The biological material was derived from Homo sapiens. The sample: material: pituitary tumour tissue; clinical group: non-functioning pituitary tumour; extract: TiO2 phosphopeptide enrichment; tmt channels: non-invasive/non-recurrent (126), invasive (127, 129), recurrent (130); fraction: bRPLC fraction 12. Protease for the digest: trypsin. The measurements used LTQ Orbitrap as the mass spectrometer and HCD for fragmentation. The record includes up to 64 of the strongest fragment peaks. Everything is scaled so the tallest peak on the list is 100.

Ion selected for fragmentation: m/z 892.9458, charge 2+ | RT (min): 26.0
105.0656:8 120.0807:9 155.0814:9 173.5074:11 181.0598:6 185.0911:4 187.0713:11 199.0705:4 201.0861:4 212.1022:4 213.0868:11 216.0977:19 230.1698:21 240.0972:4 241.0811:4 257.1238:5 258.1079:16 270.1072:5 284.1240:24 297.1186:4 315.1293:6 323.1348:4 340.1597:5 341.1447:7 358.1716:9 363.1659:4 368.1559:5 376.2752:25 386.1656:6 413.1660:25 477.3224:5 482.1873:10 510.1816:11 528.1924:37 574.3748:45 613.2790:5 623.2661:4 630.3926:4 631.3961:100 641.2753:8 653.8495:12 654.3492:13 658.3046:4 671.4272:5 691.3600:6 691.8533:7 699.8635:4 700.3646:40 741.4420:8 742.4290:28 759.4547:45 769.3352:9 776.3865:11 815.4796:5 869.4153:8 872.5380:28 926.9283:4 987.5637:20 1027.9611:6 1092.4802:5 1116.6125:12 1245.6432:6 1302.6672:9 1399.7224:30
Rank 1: GEAGAPGEEDIQGPTK(+229.16)
Confidence: 0.99
Modifications: a TMT 6/10/11-plex tag on K16 | Theoretical neutral mass: 1783.8791 Da | Intensity explained: 73% | Backbone bonds with an ion: 14 of 15 | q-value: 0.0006 | Species: Homo sapiens | Observed mass: 1783.877 Da | Order not fixed by the main ion series: G1-E2
Fragment matches: 155.0814 (internal-PG), 187.0713 (b2), 201.0861 (internal-EA), 230.1698 (cleaved tag), 240.0972 (b3-H2O), 258.1079 (b3), 284.1240 (internal-PGE), 297.1186 (b4-H2O), 315.1293 (b4), 358.1716 (a5), 368.1559 (b5-H2O), 376.2752 (y1), 386.1656 (b5), 413.1660 (internal-PGEE), 477.3224 (y2), 528.1924 (internal-PGEED), 574.3748 (y3), 631.3961 (y4), 641.2753 (internal-PGEEDI), 691.3600 (y11-H2O²⁺), 691.8533 (y11-NH3²⁺), 700.3646 (y11²⁺), 741.4420 (y5-H2O), 742.4290 (y5-NH3), 759.4547 (y5), 872.5380 (y6), 987.5637 (y7), 1116.6125 (y8), 1245.6432 (y9), 1302.6672 (y10), 1399.7224 (y11)